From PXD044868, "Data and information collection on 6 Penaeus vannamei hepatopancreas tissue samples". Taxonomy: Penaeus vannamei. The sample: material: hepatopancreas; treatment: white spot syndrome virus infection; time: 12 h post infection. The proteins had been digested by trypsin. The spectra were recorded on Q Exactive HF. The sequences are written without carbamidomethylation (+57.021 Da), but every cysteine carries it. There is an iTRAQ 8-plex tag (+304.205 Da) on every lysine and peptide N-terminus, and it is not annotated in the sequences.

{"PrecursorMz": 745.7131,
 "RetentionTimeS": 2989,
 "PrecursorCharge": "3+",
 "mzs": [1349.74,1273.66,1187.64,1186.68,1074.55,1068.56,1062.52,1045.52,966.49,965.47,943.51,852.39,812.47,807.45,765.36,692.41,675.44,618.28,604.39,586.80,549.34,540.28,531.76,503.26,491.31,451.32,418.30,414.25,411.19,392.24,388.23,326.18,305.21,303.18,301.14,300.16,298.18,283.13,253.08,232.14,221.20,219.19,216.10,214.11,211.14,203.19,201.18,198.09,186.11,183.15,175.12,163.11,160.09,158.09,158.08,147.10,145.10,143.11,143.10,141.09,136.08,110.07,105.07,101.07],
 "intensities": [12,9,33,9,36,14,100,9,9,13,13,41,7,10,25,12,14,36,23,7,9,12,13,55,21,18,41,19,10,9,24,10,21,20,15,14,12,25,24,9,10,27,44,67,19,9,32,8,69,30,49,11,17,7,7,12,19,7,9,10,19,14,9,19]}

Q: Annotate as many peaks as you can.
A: 175.12 y1+ +R, 232.14 y2+ +G, 303.18 y3+ +A, 692.41 y6+ +YLI, 807.45 y7+ +D, 1068.56 y10+ +GGF, 392.24 b1+ +S, 491.31 b2+ +V, 604.39 b3+ +L, 675.44 b4+ +A, 158.09 y1-NH3+, 101.07 immonium Q, 136.08 immonium Y

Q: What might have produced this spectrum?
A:
1. SVLAQGCM(ox)GGFDYLIAGR - very strong, 99%